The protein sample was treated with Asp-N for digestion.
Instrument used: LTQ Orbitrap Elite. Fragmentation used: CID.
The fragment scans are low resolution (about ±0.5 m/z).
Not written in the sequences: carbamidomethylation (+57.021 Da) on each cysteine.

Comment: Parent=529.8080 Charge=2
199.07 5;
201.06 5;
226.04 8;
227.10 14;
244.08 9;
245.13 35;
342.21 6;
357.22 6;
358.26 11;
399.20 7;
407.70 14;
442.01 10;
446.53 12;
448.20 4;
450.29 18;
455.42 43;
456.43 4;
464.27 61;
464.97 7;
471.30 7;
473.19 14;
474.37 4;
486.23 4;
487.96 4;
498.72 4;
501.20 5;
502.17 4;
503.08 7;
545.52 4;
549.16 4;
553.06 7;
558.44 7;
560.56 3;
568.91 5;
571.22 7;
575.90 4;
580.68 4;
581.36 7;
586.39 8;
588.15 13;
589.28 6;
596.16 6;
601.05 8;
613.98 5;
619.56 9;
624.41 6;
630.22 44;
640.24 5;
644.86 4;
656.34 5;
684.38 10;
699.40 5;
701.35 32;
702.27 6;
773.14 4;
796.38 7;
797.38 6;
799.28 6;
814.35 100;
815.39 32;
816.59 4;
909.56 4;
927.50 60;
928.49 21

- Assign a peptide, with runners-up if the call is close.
  DKTQDLLLL [0.99]

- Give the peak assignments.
  226.04 -> b2-H2O; 227.10 -> b2-NH3 or y2-H2O; 244.08 -> b2; 245.13 -> y2; 358.26 -> y3; 407.70 -> b7 2+; 464.27 -> b8 2+; 471.30 -> y4; 473.19 -> b4; 474.37 -> b4 isotope; 571.22 -> b5-NH3; 586.39 -> y5; 588.15 -> b5; 589.28 -> b5 isotope; 701.35 -> b6; 702.27 -> b6 isotope; 796.38 -> b7-H2O; 814.35 -> b7; 909.56 -> b8-H2O; 927.50 -> b8; 928.49 -> b8 isotope

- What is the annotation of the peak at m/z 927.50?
  The annotation at m/z 927.50 is b8, which stands for the first 8 residues (DKTQDLLL), charge 1+.

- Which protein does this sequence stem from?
  Ribosome-associated molecular chaperone sks2 (sks2, Q10284), residues 389 to 397.